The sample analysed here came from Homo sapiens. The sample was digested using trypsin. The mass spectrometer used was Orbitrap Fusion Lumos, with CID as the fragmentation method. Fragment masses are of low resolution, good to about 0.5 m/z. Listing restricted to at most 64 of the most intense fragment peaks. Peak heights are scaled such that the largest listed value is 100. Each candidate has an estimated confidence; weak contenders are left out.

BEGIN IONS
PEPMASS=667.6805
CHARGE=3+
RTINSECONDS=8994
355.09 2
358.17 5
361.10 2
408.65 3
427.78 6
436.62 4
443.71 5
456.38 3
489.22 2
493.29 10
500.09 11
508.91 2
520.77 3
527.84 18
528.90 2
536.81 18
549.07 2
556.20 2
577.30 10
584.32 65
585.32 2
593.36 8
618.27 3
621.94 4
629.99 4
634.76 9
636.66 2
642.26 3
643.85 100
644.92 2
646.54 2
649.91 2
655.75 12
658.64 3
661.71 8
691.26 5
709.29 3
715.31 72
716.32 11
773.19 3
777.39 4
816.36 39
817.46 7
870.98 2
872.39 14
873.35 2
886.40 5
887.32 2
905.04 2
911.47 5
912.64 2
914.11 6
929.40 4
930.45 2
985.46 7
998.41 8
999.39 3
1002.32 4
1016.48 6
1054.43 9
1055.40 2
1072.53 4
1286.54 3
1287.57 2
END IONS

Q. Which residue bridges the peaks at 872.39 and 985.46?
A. The gap equals 113.07 and corresponds to leucine or isoleucine (L/I), which has a residue mass of 113.08.

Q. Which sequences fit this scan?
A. (+229.16)-YAASSYLSLTPEQWR (prob. 0.99)

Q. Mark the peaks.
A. 358.17 y5²⁺, 408.65 y6²⁺, 489.22 y3, 493.29 b7²⁺, 500.09 y8-H2O²⁺ or y8-NH3²⁺, 508.91 y8²⁺, 527.84 b8-H2O²⁺, 536.81 b8²⁺, 584.32 b9-H2O²⁺, 593.36 b9²⁺, 618.27 y4, 634.76 b10-H2O²⁺, 643.85 b10²⁺, 661.71 prec-H2O³⁺, 691.26 b5-H2O, 709.29 b5, 715.31 y5, 716.32 y5 isotope, 816.36 y6, 817.46 y6 isotope, 872.39 b6, 873.35 b6 isotope, 911.47 y7-H2O, 912.64 y7-H2O isotope, 914.11 b14²⁺, 929.40 y7, 930.45 y7 isotope, 985.46 b7, 998.41 y8-H2O, 999.39 y8-H2O isotope, 1016.48 y8, 1054.43 b8-H2O, 1055.40 b8-H2O isotope, 1072.53 b8, 1286.54 b10, 1287.57 b10 isotope

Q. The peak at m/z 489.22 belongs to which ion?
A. At m/z 489.22 the ion is y3, which denotes the last 3 residues (QWR), charge 1+.

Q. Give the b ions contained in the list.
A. b5, b6, b7, b8, b9, b10 and b14.

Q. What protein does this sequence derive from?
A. Immunoglobulin lambda-like polypeptide 1 (IGLL1, P15814), residues 173 to 187.